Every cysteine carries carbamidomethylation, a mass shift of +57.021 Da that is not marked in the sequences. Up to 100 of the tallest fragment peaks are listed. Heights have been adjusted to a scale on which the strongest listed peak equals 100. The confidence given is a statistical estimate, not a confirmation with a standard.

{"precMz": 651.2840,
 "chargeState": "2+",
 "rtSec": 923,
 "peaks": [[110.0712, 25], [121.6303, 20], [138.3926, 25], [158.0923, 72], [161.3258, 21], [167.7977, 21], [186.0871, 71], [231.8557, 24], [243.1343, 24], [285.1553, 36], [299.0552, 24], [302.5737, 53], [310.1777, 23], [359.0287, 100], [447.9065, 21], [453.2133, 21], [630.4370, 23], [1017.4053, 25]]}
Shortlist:
  NAVDSSDEHTLN [weak]
Annotated peaks: 110.0712 (imm(H)); 158.0923 (a2); 186.0871 (b2); 285.1553 (b3); 1017.4053 (y9)

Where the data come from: Species of origin: Aspergillus brasiliensis CBS 101740. The sample: strain: CBS 101740; material: conidia; treatment: untreated control; dose: 0 J/cm2. Protease used: trypsin. What were the spectra measured on? Q Exactive HF.